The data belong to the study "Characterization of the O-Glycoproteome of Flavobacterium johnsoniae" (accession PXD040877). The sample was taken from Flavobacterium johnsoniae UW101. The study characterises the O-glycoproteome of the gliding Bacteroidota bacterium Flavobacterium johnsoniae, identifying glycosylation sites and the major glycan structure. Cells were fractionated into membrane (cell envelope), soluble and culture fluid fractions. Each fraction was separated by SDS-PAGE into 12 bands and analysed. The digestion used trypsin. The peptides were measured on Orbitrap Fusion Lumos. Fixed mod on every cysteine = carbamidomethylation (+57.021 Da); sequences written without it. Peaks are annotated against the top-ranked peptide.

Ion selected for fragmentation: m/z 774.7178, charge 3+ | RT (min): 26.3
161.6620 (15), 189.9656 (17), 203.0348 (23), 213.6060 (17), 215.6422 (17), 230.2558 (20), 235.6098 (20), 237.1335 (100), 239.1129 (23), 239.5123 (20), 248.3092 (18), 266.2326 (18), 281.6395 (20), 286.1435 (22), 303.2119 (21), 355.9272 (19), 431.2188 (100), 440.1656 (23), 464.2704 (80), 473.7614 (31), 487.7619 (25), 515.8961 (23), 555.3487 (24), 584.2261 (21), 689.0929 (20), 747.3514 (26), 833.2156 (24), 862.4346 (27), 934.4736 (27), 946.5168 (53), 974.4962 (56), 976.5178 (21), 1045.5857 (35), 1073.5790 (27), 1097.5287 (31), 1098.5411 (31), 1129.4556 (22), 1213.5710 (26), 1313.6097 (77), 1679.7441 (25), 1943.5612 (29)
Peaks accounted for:
y6 747.3514
b4 464.2704
b8++ 431.2188
b9++ 487.7619
b10 1073.5790
a10 1045.5857
Sequences that fit: {"GRLHPNEGIVQM[+15.9949]AGVEDNLEK": "probable"}
Chemical formula: C97H160N30O34S | Calculated monoisotopic mass: 2321.1434 Da | Precursor mass error: -5.1 ppm | Bonds covered: 5 of 20 | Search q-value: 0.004